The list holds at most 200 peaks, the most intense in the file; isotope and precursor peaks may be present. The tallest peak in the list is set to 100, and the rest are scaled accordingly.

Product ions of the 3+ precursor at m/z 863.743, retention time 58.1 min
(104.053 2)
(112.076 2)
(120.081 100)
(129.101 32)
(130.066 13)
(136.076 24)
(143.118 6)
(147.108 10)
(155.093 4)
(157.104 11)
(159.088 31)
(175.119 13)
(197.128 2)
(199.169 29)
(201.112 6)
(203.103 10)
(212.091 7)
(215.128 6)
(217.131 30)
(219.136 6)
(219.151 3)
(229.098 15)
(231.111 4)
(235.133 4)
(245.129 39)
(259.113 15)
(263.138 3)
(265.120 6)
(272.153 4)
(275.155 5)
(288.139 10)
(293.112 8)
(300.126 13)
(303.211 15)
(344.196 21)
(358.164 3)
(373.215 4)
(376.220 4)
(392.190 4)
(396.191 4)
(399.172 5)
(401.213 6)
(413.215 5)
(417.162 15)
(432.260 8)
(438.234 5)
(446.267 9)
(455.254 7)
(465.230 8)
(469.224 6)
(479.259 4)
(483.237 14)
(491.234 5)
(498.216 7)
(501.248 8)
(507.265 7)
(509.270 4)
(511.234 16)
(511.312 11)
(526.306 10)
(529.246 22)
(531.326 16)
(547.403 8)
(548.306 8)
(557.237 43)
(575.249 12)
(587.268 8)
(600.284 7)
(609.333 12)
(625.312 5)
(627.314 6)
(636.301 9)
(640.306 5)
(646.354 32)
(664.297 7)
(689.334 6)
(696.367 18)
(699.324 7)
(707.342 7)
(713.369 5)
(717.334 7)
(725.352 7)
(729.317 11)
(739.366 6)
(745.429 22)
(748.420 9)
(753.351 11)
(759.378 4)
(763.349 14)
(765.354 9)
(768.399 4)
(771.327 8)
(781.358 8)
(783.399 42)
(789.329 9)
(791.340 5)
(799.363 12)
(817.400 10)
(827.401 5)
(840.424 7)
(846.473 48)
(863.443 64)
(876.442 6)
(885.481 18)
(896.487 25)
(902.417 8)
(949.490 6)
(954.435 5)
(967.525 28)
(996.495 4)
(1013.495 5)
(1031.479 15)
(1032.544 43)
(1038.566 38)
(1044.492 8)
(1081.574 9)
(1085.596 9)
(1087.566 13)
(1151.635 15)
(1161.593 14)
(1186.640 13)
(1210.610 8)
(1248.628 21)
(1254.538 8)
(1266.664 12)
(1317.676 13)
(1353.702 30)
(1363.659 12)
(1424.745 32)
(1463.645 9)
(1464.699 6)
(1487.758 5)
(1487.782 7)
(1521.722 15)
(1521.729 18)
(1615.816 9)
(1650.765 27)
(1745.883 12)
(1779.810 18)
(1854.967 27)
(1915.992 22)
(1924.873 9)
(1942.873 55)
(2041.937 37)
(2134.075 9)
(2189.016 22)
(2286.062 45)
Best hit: GVFPFVYEEGTDSEWTVDVEKR (confidence 99%)
Chemical formula: C118H169N27O39; Share of listed intensity explained: 34%; Bond coverage: 19 of 21; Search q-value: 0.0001; Precursor neutral mass: 2588.207 Da
Peaks accounted for: 175.119 is y1 | 303.211 is y2 | 432.260 is y3 | 531.326 is y4 | 646.354 is y5 | 745.429 is y6 | 373.215 is y6++ | 846.473 is y7 | 1032.544 is y8 | 1161.593 is y9 | 1248.628 is y10 | 1363.659 is y11 | 1464.699 is y12 | 1521.722 is y13 | 1650.765 is y14 | 1779.810 is y15 | 1942.873 is y16 | 2041.937 is y17 | 2189.016 is y18 | 2286.062 is y19 | 1924.873 is y16-H2O | 129.101 is a2 | 344.196 is int VFP | 417.162 is int EEGT | 507.265 is int PFVY | 636.301 is int PFVYE | 120.081 is Imm-F | 136.076 is Imm-Y

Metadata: The protease here was trypsin.